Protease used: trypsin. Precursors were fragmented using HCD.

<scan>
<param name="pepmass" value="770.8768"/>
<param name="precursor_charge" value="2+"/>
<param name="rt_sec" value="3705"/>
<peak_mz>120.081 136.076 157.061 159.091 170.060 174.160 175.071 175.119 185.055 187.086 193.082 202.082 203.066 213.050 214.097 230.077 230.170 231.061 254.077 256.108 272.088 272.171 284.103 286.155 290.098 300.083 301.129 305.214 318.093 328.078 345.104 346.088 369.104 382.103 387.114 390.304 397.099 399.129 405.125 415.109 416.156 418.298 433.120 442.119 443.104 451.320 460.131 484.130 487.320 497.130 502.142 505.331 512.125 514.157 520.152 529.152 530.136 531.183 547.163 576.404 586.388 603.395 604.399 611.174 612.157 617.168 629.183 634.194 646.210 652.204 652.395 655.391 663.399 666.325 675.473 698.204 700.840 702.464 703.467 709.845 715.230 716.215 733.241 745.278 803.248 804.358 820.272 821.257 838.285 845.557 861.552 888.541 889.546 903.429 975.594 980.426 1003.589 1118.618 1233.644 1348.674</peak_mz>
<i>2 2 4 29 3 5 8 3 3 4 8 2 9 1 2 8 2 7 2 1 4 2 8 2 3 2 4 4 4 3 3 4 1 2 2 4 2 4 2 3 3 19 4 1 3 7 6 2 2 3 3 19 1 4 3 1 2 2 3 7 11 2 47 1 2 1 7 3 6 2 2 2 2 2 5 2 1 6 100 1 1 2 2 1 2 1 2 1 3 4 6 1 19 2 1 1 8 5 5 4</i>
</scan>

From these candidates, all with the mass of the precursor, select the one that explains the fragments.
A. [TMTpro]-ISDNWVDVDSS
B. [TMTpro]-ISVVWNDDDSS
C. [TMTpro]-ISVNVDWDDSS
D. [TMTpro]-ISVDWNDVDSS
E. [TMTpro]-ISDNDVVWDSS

The answer is B.

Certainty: 99%
Explained peaks: immonium W (159.091), y2-H2O (175.071), DS-H2O internal (185.055), y2 (193.082), ND-CO internal (202.082), DS internal (203.066), ND internal (230.077), DD internal (231.061), VW internal (286.155), y3-H2O (290.098), DDS-H2O internal (300.083), WN internal (301.129), intact tag (305.214), DDS internal (318.093), NDD internal (345.104), DDD internal (346.088), a1 (390.304), y4-H2O (405.125), WND internal (416.156), b1 (418.298), DDDS internal (433.120), NDDD internal (460.131), b2-H2O (487.320), b2 (505.331), y5-H2O (520.152), WNDD internal (531.183), a3 (576.404), b3-H2O (586.388), b3 (604.399), y6-H2O (634.194), y6 (652.204), a4 (675.473), b4 (703.467), y7-H2O (820.272), y7-NH3 (821.257), y7 (838.285), a5 (861.552), b5 (889.546), a6 (975.594), b6 (1003.589), b7 (1118.618), b8 (1233.644), b9 (1348.674)